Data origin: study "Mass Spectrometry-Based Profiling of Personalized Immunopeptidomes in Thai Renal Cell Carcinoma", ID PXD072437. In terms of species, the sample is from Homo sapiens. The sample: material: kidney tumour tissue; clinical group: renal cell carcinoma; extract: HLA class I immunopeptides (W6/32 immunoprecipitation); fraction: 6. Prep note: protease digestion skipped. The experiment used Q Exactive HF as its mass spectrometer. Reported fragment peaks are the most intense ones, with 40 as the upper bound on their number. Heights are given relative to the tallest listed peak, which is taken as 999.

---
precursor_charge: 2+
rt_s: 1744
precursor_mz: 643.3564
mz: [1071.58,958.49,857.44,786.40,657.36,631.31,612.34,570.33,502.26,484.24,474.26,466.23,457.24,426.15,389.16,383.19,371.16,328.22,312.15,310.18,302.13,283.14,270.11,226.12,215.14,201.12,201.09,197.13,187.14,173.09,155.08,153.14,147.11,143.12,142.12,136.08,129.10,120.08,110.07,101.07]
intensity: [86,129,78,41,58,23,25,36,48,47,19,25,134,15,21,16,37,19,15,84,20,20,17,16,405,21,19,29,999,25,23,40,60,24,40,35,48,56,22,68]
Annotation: 147.11: y1 +K, 310.18: y2 +Y, 457.24: y3 +F, 570.33: y4 +I, 657.36: y5 +S, 786.40: y6 +E, 857.44: y7 +A, 958.49: y8 +T, 1071.58: y9 +I, 215.14: b2 +TI, 328.22: b3 +I, 129.10: y1-H2O, 197.13: b2-H2O, 187.14: a2, 155.08: internal-TA-H2O, 173.09: internal-TA, 201.09: internal-AE, 201.12: internal-SI, 302.13: internal-TAE, 389.16: internal-TAES, 120.08: Imm-F, 136.08: Imm-Y
Best candidate: TIITAESIFYK, probability 0.99
Mods: none
Formula: C61H96N12O18
Matched intensity: 82%
Backbone bonds with an ion: 9 of 10
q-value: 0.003
Species: Homo sapiens